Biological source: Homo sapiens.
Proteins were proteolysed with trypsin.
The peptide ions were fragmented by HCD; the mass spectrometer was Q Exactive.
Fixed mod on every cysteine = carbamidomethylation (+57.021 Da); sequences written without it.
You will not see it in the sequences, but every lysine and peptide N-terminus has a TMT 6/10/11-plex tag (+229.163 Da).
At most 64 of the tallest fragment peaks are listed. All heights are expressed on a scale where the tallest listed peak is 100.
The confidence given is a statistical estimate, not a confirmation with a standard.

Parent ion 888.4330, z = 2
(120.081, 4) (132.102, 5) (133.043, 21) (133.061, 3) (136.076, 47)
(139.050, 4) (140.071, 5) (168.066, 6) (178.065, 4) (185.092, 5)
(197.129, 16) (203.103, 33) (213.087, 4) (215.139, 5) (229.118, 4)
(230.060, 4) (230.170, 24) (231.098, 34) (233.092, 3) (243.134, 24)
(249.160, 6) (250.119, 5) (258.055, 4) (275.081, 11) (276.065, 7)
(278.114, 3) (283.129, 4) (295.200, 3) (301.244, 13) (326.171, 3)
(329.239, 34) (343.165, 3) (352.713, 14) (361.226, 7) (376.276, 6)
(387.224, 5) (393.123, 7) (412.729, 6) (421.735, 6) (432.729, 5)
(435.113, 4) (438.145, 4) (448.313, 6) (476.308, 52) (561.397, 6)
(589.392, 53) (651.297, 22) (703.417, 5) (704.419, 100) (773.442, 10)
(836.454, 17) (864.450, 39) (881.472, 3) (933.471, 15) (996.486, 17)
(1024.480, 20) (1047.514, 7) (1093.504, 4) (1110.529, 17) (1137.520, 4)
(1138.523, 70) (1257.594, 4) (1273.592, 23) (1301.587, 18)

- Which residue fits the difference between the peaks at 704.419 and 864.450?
  The separation is 160.031, consistent with cysteine (C) with carbamidomethylation at residue mass 160.031.

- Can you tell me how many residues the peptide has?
  It contains 12 residues.

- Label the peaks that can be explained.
  120.08 imm(F), 132.10 y1, 133.04 imm(C(cam)), 136.08 imm(Y), 197.13 int. IT-H2O, 203.10 int. TE-CO, 213.09 int. TE-H2O, 215.14 int. IT, 229.12 int. LD, 230.17 whole tag, 231.10 int. TE, 243.13 y2-H2O, 250.12 int. NY-CO, 275.08 int. CN, 276.07 int. DC, 278.11 int. NY, 301.24 a1, 329.24 b1, 435.11 int. CCN, 438.15 int. CNY, 448.31 a2, 476.31 b2, 561.40 a3, 589.39 b3, 704.42 b4, 836.45 a5, 864.45 b5, 996.49 a6, 1024.48 b6, 1110.53 a7, 1138.52 b7, 1273.59 a8, 1301.59 b8

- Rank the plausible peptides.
  VFLDCCNYITEL
Confidence: 0.99